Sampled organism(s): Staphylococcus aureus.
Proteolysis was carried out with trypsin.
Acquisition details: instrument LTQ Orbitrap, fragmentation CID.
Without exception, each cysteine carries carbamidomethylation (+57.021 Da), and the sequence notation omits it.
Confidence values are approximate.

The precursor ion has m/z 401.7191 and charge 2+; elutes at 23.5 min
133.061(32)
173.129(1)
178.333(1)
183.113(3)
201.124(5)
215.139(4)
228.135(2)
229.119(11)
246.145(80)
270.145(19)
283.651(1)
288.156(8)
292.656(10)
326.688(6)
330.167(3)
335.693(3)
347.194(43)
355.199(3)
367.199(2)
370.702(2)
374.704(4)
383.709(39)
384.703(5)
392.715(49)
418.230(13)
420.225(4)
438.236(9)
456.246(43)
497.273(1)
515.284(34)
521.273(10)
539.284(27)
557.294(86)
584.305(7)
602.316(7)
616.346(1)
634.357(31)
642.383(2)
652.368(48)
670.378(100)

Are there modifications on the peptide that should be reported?
No.

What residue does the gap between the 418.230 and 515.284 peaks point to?
Spacing 97.054 -> proline (P), residue mass 97.053.

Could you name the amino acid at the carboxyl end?
Asparagine (N)

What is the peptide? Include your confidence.
LSSPATLN, 0.99

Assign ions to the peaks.
ion	m/z
y1	133.061
y2	246.145
y3	347.194
y4	418.230
y5	515.284
y6	602.316
b2	201.124
b3	288.156
b5	456.246
b6	557.294
b7	670.378
y2-18	228.135
y2-17	229.119
y3-17	330.167
y5-18	497.273
y6-18	584.305
b2-18	183.113
b3-18	270.145
b4-18	367.199
b5-18	438.236
b6-18	539.284
b7-18	652.368
a2	173.129
a7	642.383
p-18^2+	392.715
internal-TL	215.139

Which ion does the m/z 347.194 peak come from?
For m/z 347.194, the assignment is y3: the last 3 residues (TLN), charge 1+.